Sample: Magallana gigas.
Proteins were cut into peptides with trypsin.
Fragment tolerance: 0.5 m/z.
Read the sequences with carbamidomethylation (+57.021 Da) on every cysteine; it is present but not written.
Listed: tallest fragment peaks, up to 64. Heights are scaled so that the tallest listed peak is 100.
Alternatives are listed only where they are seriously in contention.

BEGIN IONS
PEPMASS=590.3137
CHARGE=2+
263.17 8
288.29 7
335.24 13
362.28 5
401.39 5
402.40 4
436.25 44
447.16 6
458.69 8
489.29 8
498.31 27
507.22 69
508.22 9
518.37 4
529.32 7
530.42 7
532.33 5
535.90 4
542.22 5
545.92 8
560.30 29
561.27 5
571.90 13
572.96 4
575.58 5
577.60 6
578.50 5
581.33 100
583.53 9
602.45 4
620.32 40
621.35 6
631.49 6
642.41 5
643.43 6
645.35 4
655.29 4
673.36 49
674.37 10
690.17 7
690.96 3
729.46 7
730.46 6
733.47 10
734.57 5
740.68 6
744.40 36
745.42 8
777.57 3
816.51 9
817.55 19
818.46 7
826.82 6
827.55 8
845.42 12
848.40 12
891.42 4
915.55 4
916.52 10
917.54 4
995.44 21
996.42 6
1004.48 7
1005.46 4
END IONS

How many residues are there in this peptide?
It has 10 residues.

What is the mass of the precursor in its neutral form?
By the relation M = (m/z − 1.00728) × 2, M is 1178.613 Da.

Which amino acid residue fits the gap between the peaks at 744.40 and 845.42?
That is a gap of 101.02, so it matches threonine (T) (residue mass 101.05).

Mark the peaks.
335.24 y2 +CR, 436.25 y3 +T, 507.22 y4 +A, 620.32 y5 +L, 733.47 y6 +L, 848.40 y7 +D, 995.44 y8 +F, 498.31 y8^2, 447.16 b4, 560.30 b5 +L, 673.36 b6 +L, 744.40 b7 +A, 845.42 b8 +T, 545.92 y9-18^2, 542.22 b5-18, 655.29 b6-18, 827.55 b8-18, 532.33 a5, 645.35 a6, 489.29 y4-18 or y8-18^2, 581.33 prec-18^2, 508.22 y4 M+1, 561.27 b5 M+1, 621.35 y5 M+1, 674.37 b6 M+1, 734.57 y6 M+1, 745.42 b7 M+1, 996.42 y8 M+1

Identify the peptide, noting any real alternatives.
1. AIFDLLATCR (confidence 99%)

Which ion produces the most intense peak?
m/z 581.33 = prec-18^2; the whole peptide after loss of water.

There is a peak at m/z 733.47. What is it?
m/z 733.47 is identified as y6, representing the last 6 residues (LLATCR), charge 1+.

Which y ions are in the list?
y2, y3, y4, y5, y6, y7 and y8.